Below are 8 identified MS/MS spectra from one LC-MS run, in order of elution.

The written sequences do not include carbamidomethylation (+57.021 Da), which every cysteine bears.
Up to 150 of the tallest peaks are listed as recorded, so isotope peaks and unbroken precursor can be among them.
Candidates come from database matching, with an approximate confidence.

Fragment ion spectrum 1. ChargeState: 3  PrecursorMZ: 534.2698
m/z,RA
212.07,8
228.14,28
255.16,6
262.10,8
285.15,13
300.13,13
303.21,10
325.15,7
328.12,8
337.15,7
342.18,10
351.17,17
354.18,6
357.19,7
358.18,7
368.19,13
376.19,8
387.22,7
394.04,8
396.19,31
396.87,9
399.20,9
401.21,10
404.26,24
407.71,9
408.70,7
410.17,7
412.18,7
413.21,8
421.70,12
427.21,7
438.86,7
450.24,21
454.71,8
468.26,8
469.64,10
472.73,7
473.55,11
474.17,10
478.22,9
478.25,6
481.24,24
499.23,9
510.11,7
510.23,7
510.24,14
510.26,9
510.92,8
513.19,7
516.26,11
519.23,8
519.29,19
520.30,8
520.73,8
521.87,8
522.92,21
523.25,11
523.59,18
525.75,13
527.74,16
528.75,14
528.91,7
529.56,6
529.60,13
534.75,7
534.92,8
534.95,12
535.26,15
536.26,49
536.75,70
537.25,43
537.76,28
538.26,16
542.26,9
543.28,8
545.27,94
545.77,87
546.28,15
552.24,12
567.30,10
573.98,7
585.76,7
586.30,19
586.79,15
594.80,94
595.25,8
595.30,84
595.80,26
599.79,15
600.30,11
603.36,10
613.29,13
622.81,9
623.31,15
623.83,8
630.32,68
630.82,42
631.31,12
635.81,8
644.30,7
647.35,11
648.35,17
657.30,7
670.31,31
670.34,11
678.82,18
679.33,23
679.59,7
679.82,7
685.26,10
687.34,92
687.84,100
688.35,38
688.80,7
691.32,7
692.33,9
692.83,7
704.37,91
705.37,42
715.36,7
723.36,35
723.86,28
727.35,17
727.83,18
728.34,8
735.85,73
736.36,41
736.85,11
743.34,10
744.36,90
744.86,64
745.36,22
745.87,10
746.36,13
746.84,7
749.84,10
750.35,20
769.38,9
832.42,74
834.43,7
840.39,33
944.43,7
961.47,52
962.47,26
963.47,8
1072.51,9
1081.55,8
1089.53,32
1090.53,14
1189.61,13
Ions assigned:
228.14,b2
285.15,int. NAV
300.13,int. NNA
303.21,y2
325.15,b3-17
342.18,b3
396.19,b4-17
399.20,int. NNAV
404.26,y3
407.71,y7-18^2+
413.21,b4
472.73,y8-17^2+
481.24,y8^2+
519.29,y4
536.26,y9-18^2+
536.75,y9-17^2+
537.25,y9-17^2+ isotope
537.76,y9-17^2+ 2nd isotope
538.26,y9-17^2+ 3rd isotope
545.27,y9^2+
545.77,y9^2+ isotope
586.30,y10-17^2+
594.80,y10^2+
595.30,y10^2+ isotope
595.80,y10^2+ 2nd isotope
623.31,b6-17
630.32,y11^2+
630.82,y11^2+ isotope
631.31,y11^2+ 2nd isotope
647.35,y5
678.82,y12-17^2+
679.33,y12-17^2+ isotope
679.82,y12-17^2+ 2nd isotope
687.34,y12^2+
687.84,y12^2+ isotope
688.35,y12^2+ 2nd isotope
704.37,y6
705.37,y6 isotope
735.85,y13-17^2+
744.36,y13^2+
744.86,y13^2+ isotope
745.36,y13^2+ 2nd isotope
769.38,b7
832.42,y7
944.43,y8-17
961.47,y8
962.47,y8 isotope
963.47,y8 2nd isotope
1072.51,y9-17
1089.53,y9
1090.53,y9 isotope
Putative IDs:
1. LNNAVQEQGQDTKR [secure]
Calculated monoisotopic mass: 1599.7965 Da
Matched intensity: 63%

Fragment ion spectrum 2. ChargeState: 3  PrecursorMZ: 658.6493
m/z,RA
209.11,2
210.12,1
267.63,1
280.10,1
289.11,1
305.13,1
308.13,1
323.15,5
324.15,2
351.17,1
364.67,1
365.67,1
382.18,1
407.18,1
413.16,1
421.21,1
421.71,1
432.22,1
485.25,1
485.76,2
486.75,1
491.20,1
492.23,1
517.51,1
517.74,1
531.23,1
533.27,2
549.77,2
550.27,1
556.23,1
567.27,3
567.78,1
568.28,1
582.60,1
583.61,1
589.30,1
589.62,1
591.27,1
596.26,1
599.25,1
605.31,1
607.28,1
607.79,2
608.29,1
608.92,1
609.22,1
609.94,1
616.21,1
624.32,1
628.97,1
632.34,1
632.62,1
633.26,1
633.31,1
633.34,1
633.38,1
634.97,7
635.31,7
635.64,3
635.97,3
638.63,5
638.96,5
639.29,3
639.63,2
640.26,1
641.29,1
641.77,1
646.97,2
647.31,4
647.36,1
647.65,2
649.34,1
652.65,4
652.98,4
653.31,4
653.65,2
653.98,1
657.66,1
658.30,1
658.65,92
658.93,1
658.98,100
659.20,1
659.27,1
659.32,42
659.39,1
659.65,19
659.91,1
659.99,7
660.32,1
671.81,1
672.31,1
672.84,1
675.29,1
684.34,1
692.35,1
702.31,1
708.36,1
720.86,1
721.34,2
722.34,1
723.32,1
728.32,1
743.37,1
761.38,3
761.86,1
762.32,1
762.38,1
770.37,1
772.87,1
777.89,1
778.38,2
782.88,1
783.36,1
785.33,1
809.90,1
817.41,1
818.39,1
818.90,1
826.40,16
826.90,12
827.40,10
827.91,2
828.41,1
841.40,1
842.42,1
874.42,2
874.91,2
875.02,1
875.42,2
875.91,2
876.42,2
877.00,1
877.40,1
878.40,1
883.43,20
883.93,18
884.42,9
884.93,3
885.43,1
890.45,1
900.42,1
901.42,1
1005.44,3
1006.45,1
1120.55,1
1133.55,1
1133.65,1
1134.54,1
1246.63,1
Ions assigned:
209.11,b2
267.63,b5^2+
305.13,b3-18
323.15,b3
324.15,b3 isotope
364.67,b7^2+
421.21,b8^2+
432.22,y3
485.25,b9^2+
533.27,y4
549.77,b10^2+
550.27,b10^2+ isotope
567.27,y9^2+
567.78,y9^2+ isotope
591.27,b6
607.28,b11^2+
632.34,y5
634.97,y16^3+
635.31,y16^3+ isotope
635.64,y16^3+ 2nd isotope
635.97,y16^3+ 3rd isotope
647.36,int. PNGHLK
652.65,precursor-18^3+
652.98,precursor-18^3+ isotope
653.31,precursor-18^3+ 2nd isotope
653.65,precursor-18^3+ 3rd isotope
658.65,precursor^3+
658.98,precursor^3+ isotope
659.32,precursor^3+ 2nd isotope
659.65,precursor^3+ 3rd isotope
671.81,b12^2+
672.31,b12^2+ isotope
692.35,y11^2+
720.86,y12^2+
721.34,b13^2+
728.32,b7
743.37,y6-18
761.38,y6
777.89,y13^2+
817.41,y14-18^2+
826.40,y14^2+
826.90,y14^2+ isotope
827.40,y14^2+ 2nd isotope
827.91,y14^2+ 3rd isotope
841.40,b8
874.42,y15-18^2+
874.91,y15-17^2+
876.42,y7
883.43,y15^2+
883.93,y15^2+ isotope
884.42,y15^2+ 2nd isotope
884.93,y15^2+ 3rd isotope
900.42,b16^2+
1005.44,y8
1006.45,y8 isotope
1133.55,y9
1246.63,y10
Putative IDs:
1. AHNPNGHLKEDEVTQER [secure]
Calculated monoisotopic mass: 1972.9351 Da
Matched intensity: 83%

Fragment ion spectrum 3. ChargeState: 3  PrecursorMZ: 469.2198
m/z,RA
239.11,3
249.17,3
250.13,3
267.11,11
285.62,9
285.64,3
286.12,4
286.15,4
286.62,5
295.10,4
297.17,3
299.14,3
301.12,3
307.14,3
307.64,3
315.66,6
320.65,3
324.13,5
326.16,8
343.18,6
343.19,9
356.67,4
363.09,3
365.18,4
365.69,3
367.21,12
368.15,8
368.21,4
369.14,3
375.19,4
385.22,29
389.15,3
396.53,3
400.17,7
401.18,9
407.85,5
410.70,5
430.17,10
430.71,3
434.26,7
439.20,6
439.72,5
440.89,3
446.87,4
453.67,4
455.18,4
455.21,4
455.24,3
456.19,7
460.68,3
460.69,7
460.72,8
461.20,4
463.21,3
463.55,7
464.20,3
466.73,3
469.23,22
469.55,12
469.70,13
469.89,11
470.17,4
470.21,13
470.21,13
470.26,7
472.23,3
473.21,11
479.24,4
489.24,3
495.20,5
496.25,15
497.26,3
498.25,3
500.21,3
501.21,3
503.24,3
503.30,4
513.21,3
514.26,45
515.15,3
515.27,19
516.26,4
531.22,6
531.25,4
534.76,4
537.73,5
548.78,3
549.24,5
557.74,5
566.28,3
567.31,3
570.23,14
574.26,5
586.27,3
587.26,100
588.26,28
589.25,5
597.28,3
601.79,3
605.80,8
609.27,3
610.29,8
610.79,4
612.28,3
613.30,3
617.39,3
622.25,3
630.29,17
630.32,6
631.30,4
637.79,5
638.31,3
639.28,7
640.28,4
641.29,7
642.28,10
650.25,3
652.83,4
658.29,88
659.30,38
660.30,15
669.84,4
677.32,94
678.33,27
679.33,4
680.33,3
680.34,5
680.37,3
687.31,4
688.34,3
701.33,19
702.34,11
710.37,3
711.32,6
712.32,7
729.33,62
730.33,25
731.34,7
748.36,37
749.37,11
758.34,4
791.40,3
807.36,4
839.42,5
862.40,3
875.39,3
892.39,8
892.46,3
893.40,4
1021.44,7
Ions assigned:
239.11,int. HT
267.11,int. EH
285.62,b4-17^2+
320.65,b5-18^2+
326.16,b2-17
343.19,b2
367.21,y3-18
385.22,y3
401.18,int. RED
430.17,int. YEH
455.21,b3-17
463.21,precursor-18^3+
463.55,precursor-17^3+
472.23,b3
496.25,y4-18
514.26,y4
515.27,y4 isotope
531.22,int. YEHT
570.23,b4-17
587.26,b4
588.26,b4 isotope
610.29,y10^2+
610.79,y10^2+ isotope
630.29,a5
631.30,a5 isotope
658.29,b5
659.30,b5 isotope
660.30,b5 2nd isotope
677.32,y5
678.33,y5 isotope
679.33,y5 2nd isotope
680.33,y5 3rd isotope
701.33,a6
702.34,a6 isotope
711.32,b6-18
729.33,b6
730.33,b6 isotope
731.34,b6 2nd isotope
748.36,y6
749.37,y6 isotope
892.39,b7
893.40,b7 isotope
1021.44,b8
Putative IDs:
1. WREDAAYEHTK [secure]
Calculated monoisotopic mass: 1404.6422 Da
Matched intensity: 62%

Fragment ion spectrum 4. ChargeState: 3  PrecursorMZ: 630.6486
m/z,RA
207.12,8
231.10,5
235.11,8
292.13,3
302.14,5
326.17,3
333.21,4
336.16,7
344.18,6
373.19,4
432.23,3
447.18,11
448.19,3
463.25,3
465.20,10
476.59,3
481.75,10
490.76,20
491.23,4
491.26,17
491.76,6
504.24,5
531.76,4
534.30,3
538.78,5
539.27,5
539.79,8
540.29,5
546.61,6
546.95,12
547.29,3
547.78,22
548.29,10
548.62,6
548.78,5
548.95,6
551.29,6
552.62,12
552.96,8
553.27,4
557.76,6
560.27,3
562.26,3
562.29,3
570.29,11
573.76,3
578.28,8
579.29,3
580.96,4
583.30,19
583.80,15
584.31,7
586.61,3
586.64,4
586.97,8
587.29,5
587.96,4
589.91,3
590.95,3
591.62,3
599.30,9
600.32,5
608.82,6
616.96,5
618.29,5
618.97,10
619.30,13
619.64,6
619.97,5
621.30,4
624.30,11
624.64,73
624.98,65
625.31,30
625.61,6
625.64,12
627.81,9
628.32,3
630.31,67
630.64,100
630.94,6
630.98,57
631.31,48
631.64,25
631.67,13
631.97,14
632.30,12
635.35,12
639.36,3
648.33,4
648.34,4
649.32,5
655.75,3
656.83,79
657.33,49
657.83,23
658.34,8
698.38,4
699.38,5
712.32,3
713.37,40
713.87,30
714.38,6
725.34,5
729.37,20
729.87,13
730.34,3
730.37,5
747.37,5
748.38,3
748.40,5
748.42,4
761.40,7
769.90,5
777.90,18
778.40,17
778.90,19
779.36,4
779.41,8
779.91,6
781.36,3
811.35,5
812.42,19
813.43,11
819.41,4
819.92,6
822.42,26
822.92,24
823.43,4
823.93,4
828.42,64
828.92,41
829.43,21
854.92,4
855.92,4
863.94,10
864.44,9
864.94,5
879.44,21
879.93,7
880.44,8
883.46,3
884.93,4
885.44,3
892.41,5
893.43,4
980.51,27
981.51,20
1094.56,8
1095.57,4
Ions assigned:
207.12,a2
235.11,b2
302.14,int. ATE
326.17,int. TEI-18
333.21,y3
336.16,b3
344.18,int. TEI
447.18,b4-18
448.19,b4-18 isotope
465.20,b4
481.75,y9-18^2+
490.76,y9^2+
491.26,y9^2+ isotope
491.76,y9^2+ 2nd isotope
538.78,y10-18^2+
539.27,y10-17^2+
547.78,y10^2+
548.29,y10^2+ isotope
552.62,y15^3+
552.96,y15^3+ isotope
560.27,b5-18
578.28,b5
583.30,y11^2+
583.80,y11^2+ isotope
599.30,y5
624.64,precursor-18^3+
624.98,precursor-18^3+ isotope
648.33,y12-17^2+
656.83,y12^2+
657.33,y12^2+ isotope
657.83,y12^2+ 2nd isotope
658.34,y12^2+ 3rd isotope
698.38,y6
713.37,y13^2+
713.87,y13^2+ isotope
714.38,y13^2+ 2nd isotope
725.34,b6
777.90,y14^2+
778.40,y14^2+ isotope
778.90,y14^2+ 2nd isotope
779.36,b14^2+
779.41,y14^2+ 3rd isotope
812.42,y7
813.43,y7 isotope
819.41,y15-18^2+
819.92,y15-17^2+
828.42,y15^2+
828.92,y15^2+ isotope
829.43,y15^2+ 2nd isotope
854.92,y16-18^2+
863.94,y16^2+
864.44,y16^2+ isotope
864.94,y16^2+ 2nd isotope
883.46,y8
892.41,b8-18
980.51,y9
981.51,y9 isotope
1094.56,y10
1095.57,y10 isotope
Putative IDs:
1. YATEIFANPANVHEVSK [secure]
Calculated monoisotopic mass: 1888.9319 Da
Matched intensity: 52%

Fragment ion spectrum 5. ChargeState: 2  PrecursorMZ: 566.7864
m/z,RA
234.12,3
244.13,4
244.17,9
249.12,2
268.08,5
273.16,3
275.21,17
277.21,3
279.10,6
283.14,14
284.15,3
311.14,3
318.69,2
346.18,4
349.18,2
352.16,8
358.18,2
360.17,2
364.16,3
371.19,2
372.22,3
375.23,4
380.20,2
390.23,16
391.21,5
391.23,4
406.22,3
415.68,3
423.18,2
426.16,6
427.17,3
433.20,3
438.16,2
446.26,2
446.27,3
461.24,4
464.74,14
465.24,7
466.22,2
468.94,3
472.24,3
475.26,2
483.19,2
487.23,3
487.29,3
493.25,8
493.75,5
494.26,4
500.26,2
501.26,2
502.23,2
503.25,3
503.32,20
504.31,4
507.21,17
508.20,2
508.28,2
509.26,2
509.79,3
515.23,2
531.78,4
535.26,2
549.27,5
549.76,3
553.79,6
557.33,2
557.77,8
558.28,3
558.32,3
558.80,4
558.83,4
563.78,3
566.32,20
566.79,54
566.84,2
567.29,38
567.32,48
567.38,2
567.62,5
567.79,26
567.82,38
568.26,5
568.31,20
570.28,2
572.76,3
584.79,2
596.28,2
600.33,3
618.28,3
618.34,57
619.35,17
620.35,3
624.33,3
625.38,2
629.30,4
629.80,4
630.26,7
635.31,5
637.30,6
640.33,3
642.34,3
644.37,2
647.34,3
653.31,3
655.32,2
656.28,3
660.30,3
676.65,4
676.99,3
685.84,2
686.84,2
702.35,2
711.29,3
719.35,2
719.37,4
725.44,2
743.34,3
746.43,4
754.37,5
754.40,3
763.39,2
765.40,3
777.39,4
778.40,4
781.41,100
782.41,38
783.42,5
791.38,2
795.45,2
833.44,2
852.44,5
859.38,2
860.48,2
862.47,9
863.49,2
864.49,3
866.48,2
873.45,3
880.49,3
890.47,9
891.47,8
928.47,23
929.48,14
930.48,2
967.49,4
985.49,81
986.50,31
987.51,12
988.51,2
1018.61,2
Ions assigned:
244.13,int. DK
275.21,y2
279.10,int. YD
352.16,b3
372.22,y3-18
390.23,y3
391.21,y6^2+
391.23,y3 isotope
426.16,int. FYD
427.17,int. FYD isotope
464.74,y7^2+
465.24,y7^2+ isotope
472.24,int. DLDK
487.23,a4
493.25,y8^2+
493.75,y8^2+ isotope
503.32,y4
507.21,int. YDLD
515.23,b4
557.77,precursor-18^2+
566.79,precursor^2+
567.29,precursor^2+ isotope
600.33,y5-18
618.34,y5
619.35,y5 isotope
620.35,y5 2nd isotope
630.26,b5
743.34,b6
763.39,y6-18
781.41,y6
782.41,y6 isotope
783.42,y6 2nd isotope
928.47,y7
929.48,y7 isotope
930.48,y7 2nd isotope
967.49,y8-18
985.49,y8
986.50,y8 isotope
987.51,y8 2nd isotope
988.51,y8 3rd isotope
Putative IDs:
1. FGFYDLDKK [secure]
Calculated monoisotopic mass: 1131.5601 Da
Matched intensity: 57%

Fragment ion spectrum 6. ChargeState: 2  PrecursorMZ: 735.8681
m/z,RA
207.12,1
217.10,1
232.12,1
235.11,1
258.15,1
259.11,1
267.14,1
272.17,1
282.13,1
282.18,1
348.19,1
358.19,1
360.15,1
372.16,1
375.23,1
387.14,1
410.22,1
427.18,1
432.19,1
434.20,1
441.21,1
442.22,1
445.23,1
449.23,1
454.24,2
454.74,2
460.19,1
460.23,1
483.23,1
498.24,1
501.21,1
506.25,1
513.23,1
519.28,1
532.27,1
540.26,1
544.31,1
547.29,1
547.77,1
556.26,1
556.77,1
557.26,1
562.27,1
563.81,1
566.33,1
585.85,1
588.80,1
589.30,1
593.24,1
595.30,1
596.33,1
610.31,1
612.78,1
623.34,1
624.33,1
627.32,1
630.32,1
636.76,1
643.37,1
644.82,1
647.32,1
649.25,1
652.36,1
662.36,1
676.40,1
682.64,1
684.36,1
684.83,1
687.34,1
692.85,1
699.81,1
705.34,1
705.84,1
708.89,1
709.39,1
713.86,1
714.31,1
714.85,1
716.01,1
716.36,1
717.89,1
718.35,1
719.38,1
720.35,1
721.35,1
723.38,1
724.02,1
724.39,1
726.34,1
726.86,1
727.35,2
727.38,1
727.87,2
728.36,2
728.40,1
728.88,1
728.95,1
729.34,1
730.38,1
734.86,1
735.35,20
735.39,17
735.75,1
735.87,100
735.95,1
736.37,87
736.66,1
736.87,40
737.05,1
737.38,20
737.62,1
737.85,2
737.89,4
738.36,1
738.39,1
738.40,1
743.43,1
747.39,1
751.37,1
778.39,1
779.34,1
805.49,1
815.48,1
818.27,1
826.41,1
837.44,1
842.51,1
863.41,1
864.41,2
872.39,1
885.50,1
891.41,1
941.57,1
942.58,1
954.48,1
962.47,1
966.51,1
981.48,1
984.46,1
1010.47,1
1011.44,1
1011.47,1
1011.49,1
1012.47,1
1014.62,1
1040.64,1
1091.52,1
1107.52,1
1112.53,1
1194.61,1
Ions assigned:
207.12,a2
217.10,b2-18
235.11,b2
348.19,b3
360.15,y3-17
445.23,y7-18^2+
449.23,b4
454.24,y7^2+
454.74,y7^2+ isotope
562.27,y9^2+
610.31,y10-17^2+
720.35,b6
721.35,b6 isotope
726.86,precursor-18^2+
727.35,precursor-17^2+
735.87,precursor^2+
736.37,precursor^2+ isotope
736.87,precursor^2+ 2nd isotope
751.37,y6
981.48,b8
Putative IDs:
1. SFITDRFNLSDR [secure]
Calculated monoisotopic mass: 1469.7263 Da
Matched intensity: 64%
Probably co-isolated: TAGSDVVVITSGIPR (2+), giving y2 272.17, y7 743.43, y8 842.51, y9 941.57, y10 1040.64

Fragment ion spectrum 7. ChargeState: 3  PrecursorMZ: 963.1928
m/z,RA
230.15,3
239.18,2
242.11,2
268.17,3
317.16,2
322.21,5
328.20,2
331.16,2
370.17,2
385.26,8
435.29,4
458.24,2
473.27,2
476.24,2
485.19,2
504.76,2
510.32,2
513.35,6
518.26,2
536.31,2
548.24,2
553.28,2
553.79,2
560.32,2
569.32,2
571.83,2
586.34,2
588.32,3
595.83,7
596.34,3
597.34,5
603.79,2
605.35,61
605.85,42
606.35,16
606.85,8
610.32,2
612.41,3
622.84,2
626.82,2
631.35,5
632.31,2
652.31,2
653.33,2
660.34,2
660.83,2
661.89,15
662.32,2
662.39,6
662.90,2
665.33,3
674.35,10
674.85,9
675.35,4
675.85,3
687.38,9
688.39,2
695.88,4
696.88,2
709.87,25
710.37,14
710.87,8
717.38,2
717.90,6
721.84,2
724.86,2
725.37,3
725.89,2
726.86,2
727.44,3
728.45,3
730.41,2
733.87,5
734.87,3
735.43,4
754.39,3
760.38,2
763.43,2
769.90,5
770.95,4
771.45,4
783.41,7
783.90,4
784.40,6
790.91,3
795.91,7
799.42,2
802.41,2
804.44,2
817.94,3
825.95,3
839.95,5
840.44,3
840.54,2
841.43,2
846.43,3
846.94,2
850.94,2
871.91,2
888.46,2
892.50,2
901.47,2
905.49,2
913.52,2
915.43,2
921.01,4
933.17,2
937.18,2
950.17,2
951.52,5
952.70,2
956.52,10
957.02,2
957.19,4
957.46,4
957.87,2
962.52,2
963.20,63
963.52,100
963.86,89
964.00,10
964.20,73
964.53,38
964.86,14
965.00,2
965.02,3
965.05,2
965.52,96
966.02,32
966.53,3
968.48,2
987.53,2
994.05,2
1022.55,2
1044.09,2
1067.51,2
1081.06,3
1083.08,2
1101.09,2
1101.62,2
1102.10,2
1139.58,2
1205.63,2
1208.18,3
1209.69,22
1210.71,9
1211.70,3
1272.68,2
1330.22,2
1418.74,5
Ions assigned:
230.15,b2
242.11,int. PGS
370.17,int. PGSQ
385.26,y3
513.35,y4
553.28,b11^2+
553.79,b11^2+ isotope
560.32,a6
588.32,b6
605.35,y11^2+
605.85,y11^2+ isotope
606.35,y11^2+ 2nd isotope
606.85,y11^2+ 3rd isotope
612.41,y5
661.89,y12^2+
662.39,y12^2+ isotope
662.90,y12^2+ 2nd isotope
674.35,b13^2+
674.85,b13^2+ isotope
675.35,b13^2+ 2nd isotope
675.85,b13^2+ 3rd isotope
687.38,b7
709.87,b14^2+
710.37,b14^2+ isotope
710.87,b14^2+ 2nd isotope
727.44,y6
735.43,y13^2+
770.95,y14^2+
771.45,y14^2+ isotope
783.41,b15^2+
783.90,b15^2+ isotope
784.40,b8-18
802.41,b8
839.95,b16^2+
840.54,y7
888.46,b17^2+
901.47,b9
957.19,precursor-18^3+
963.20,precursor^3+
963.52,precursor^3+ isotope
963.86,precursor^3+ 2nd isotope
964.20,precursor^3+ 3rd isotope
994.05,y18^2+
1081.06,b21^2+
1101.09,y20^2+
1209.69,y11
1272.68,y23^2+
1418.74,b14
Putative IDs:
1. TKGGMIVDVFGIEAFLPGSQIDVKPIR [secure]
Calculated monoisotopic mass: 2886.5677 Da
Matched intensity: 60%

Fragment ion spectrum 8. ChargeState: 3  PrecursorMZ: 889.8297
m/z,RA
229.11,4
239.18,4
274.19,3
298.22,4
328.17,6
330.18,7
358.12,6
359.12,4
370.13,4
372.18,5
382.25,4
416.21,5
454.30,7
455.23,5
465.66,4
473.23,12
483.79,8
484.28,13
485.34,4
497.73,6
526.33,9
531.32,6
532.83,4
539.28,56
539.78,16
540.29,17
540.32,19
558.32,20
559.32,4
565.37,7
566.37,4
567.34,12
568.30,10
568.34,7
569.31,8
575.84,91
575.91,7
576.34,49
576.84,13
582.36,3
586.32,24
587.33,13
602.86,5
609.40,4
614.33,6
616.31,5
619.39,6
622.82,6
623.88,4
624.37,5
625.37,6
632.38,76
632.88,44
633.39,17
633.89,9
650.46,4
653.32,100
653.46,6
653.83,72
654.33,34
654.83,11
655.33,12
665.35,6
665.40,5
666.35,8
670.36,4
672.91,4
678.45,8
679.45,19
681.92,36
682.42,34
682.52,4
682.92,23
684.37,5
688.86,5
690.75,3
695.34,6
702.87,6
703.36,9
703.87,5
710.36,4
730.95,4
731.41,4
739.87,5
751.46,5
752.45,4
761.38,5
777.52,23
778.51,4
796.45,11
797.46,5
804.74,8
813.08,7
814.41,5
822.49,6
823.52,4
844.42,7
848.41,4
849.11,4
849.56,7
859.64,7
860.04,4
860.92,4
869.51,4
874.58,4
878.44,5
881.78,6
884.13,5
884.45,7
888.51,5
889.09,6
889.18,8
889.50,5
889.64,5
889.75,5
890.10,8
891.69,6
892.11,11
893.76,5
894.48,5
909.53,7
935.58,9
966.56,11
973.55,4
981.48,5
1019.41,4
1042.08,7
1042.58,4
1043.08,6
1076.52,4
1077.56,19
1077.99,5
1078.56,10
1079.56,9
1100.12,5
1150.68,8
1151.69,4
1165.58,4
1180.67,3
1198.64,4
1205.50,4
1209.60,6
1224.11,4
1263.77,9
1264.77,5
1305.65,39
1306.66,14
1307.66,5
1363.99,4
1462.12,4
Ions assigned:
416.21,b4
455.23,b5-18
473.23,b5
539.28,y10^2+
539.78,y10^2+ isotope
540.29,y10^2+ 2nd isotope
558.32,y5-17
559.32,y5-17 isotope
565.37,int. PLIGLA
566.37,int. PLIGLA isotope
568.30,b6-18
586.32,b6
653.32,y12^2+
653.83,y12^2+ isotope
654.33,y12^2+ 2nd isotope
654.83,y12^2+ 3rd isotope
665.35,b7-18
666.35,b7-17
702.87,y13^2+
796.45,b8
797.46,b8 isotope
884.13,precursor-17^3+
909.53,b9
966.56,b10
1077.56,y10
1078.56,y10 isotope
1079.56,y10 2nd isotope
1150.68,b12
1263.77,b13
1264.77,b13 isotope
1305.65,y12
1306.66,y12 isotope
1307.66,y12 2nd isotope
Putative IDs:
1. LSQSGLPLIGLAIVPMPGANYLDISK [probable]
Calculated monoisotopic mass: 2666.4717 Da
Matched intensity: 36%

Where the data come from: The sample derives from Flavobacterium sp. F52. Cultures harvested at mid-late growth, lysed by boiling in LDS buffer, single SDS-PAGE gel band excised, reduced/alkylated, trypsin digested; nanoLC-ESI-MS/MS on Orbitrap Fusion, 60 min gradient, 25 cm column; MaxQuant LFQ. The sample: strain: DSM2064 (UW101); material: whole cells; medium: minimal A medium with xyloglucan. Peptides were generated by digestion with trypsin. Measurements were performed with Orbitrap Fusion as the instrument.